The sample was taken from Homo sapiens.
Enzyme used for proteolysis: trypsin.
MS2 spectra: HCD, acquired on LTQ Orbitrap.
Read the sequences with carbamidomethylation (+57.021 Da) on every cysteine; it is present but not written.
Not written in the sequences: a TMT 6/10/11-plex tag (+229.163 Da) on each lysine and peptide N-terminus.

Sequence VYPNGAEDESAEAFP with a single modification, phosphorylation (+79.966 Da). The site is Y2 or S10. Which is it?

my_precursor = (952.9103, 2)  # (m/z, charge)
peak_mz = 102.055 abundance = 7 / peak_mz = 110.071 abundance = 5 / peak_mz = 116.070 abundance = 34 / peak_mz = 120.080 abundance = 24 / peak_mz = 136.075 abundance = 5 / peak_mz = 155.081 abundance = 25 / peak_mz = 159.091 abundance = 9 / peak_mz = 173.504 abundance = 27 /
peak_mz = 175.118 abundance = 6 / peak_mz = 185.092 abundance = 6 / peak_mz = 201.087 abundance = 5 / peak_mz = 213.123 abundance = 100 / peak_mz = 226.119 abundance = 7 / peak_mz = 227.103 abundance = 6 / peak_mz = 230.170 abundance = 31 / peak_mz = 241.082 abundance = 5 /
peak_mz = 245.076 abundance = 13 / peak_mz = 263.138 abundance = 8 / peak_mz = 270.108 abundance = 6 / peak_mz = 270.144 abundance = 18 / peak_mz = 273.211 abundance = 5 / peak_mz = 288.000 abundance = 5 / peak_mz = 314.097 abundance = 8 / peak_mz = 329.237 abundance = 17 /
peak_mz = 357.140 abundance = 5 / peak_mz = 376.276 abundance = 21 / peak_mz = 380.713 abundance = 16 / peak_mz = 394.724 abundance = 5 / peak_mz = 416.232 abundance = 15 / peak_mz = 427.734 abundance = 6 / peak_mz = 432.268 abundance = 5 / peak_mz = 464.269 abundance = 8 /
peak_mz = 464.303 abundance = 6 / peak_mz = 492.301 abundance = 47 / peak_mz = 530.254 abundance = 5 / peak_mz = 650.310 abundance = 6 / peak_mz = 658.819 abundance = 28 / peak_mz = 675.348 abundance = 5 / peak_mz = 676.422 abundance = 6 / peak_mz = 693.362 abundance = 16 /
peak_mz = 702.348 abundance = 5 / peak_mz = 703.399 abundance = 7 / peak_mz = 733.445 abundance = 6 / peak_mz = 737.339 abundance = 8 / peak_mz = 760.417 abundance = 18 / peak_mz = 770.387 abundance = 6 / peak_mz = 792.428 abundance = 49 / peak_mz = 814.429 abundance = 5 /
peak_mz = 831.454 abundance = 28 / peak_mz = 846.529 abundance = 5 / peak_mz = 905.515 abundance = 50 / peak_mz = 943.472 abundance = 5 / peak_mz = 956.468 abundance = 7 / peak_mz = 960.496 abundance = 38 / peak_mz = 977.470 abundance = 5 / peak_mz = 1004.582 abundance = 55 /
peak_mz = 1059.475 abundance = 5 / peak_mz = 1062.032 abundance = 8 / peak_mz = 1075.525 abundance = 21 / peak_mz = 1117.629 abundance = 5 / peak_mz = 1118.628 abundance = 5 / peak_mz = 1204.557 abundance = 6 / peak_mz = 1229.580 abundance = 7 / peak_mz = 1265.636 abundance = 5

VYPNGAEDES(+79.97)AEAFP, modified at S10. It is S10, and not Y2, that fits b2 at 492.301, b6 at 831.454 and b7 at 960.496.

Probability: 99%
Peak assignments: 102.055: Imm-E, 116.070: y1, 120.080: Imm-F, 136.075: Imm-Y, 230.170: cleaved tag, 263.138: y2, 329.237: b1, 464.303: a2, 492.301: b2, 703.399: b4, 760.417: b5, 814.429: b6-NH3, 831.454: b6, 943.472: b7-NH3, 960.496: b7, 1075.525: b8, 1204.557: b9